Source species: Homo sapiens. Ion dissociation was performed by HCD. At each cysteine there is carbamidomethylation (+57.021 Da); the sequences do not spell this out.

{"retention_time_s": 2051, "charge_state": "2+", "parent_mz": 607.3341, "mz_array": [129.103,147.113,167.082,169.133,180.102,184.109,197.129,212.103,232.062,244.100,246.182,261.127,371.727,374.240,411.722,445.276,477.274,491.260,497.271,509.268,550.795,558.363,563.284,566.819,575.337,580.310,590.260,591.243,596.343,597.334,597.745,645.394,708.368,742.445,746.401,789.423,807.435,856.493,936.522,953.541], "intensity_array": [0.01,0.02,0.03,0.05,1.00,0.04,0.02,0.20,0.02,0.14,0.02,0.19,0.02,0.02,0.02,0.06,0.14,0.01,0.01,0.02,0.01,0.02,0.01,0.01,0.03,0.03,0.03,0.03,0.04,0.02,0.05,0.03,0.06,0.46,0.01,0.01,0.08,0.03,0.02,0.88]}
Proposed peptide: LM[Oxidation]PNPSLAQVK
P(correct): 99%
Mods: oxidation on M2
Formula: C53H92N14O16S
Share of listed intensity explained: 59%
Bonds covered: 10 of 10
Protein match: HAUS augmin-like complex subunit 1 (HAUS1, Q96CS2)
Location: 244-254
Stretches of unproven order: none
Fragment matches: 147.113 (y1), 246.182 (y2), 374.240 (y3), 445.276 (y4), 558.363 (y5), 645.394 (y6), 742.445 (y7), 371.727 (y7(2+)), 856.493 (y8), 953.541 (y9), 477.274 (y9(2+)), 550.795 (y10(2+)), 261.127 (b2), 129.103 (y1-18), 936.522 (y9-17), 197.129 (b2-64), 575.337 (prec-64(2+)), 184.109 (internal-PN-28), 212.103 (internal-PN), 497.271 (internal-PSLAQ), 580.310 (internal-PNPSLA), 596.343 (internal-PSLAQV)